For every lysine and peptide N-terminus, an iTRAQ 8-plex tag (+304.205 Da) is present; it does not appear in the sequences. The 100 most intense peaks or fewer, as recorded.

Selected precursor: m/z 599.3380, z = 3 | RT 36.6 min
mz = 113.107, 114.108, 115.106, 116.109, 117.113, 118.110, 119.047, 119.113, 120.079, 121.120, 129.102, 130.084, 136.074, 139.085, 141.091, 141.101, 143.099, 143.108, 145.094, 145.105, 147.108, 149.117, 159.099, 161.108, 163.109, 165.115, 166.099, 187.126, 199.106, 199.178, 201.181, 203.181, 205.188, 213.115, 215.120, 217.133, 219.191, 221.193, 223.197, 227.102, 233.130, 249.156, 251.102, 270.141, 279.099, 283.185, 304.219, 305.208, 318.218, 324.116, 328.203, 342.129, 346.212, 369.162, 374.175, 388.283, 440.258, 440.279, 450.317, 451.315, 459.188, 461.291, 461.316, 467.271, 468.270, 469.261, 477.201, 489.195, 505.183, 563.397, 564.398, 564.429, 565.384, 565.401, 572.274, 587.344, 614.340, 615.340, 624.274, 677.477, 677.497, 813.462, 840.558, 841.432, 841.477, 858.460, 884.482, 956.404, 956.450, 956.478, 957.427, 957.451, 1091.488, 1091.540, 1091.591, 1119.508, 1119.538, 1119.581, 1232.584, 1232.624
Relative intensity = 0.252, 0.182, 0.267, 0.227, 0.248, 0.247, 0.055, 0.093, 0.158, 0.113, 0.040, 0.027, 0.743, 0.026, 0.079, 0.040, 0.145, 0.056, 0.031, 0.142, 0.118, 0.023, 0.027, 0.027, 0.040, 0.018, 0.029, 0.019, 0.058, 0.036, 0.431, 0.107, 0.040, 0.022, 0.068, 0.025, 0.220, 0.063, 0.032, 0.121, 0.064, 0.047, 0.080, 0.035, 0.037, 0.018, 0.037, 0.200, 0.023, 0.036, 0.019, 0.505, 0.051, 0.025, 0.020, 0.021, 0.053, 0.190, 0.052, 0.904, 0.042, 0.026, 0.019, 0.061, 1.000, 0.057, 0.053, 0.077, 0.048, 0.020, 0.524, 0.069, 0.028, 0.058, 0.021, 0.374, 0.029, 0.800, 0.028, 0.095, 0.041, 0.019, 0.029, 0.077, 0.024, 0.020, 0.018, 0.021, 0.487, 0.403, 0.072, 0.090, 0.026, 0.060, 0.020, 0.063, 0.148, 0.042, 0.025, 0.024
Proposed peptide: YFPEDYLLK 0.99
Calculated mass: 1795.0017 Da
Precursor mass error: -5.3 ppm
Backbone bonds with an ion: 7 of 8
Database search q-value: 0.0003
Species: Thermococcus eurythermalis
Precursor neutral mass: 1794.992 Da
Residues whose order the peaks leave open: P3-E4
Fragment annotation: 451.315 y1; 564.398 y2; 677.477 y3; 840.558 y4; 468.270 b1; 615.340 b2; 841.432 b4; 956.478 b5; 1119.538 b6; 1232.624 b7; 440.279 a1; 587.344 a2; 199.106 internal-PE-28; 227.102 internal-PE; 324.116 internal-PED-18; 342.129 internal-PED; 489.195 internal-FPED; 136.074 imm Y; 305.208 whole tag; 113.107 reporter ion; 114.108 reporter ion; 115.106 reporter ion; 116.109 reporter ion; 117.113 reporter ion; 118.110 reporter ion; 119.113 reporter ion; 121.120 reporter ion; 565.401 y2 M+1

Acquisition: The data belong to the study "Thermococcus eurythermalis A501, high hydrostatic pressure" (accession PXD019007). Organism: Thermococcus eurythermalis. Experimental condition: strain: A501; material: cells; medium: Thermococcales rich medium; genome: CP008887-CP008888. Digestion: trypsin. Spectrometer: TripleTOF 5600.